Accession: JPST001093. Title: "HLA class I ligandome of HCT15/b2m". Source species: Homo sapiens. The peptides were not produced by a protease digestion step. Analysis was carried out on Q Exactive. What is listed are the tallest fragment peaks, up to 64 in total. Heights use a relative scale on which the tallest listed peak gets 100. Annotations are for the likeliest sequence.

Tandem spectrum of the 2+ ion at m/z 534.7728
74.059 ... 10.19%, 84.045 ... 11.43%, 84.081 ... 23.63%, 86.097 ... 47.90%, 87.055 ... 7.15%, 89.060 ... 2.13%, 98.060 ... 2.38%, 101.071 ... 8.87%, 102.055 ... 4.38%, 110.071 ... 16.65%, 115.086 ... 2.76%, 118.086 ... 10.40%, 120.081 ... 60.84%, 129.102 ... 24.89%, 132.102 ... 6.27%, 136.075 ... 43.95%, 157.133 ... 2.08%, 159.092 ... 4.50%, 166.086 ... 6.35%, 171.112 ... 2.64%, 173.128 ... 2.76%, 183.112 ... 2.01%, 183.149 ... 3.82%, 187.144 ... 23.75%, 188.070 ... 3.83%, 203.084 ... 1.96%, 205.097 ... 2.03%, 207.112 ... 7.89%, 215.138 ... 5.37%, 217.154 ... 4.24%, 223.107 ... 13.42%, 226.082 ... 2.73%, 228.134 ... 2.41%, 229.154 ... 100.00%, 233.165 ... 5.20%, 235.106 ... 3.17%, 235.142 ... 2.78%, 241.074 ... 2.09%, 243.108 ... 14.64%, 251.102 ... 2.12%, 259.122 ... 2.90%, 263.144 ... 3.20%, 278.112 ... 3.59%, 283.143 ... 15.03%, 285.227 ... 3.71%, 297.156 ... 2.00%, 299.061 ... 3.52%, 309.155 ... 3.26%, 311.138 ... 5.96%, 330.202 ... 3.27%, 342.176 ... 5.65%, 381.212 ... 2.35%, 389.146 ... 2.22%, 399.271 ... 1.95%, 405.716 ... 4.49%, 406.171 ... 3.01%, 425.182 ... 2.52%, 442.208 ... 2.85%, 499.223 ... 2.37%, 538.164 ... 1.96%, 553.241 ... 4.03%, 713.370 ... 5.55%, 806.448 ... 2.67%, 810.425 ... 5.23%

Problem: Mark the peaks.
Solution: 132.10 y(1); 229.15 y(2); 330.20 y(3); 311.14 b(2); 425.18 b(3); 553.24 b(4); 283.14 a(2); 228.13 int QV; 243.11 int NQ; 278.11 int YN; 342.18 int NQV; 406.17 int YNQ; 74.06 immonium T; 84.05 immonium Q-NH3; 86.10 immonium L/I; 87.06 immonium N; 101.07 immonium Q; 120.08 immonium F; 136.08 immonium Y

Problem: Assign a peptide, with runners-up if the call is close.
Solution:
  FYNQVSTPL (99%)

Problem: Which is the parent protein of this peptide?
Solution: Inter-alpha-trypsin inhibitor heavy chain H2 (ITIH2, P19823), residues 489 to 497.

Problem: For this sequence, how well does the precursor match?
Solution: Theoretical m/z 534.7717; mass error +2.1 ppm.

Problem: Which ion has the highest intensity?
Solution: Ion: y(2). m/z: 229.154. Corresponds to the last 2 residues (PL), charge 1+.

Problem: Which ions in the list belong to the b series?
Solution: b2, b3 and b4.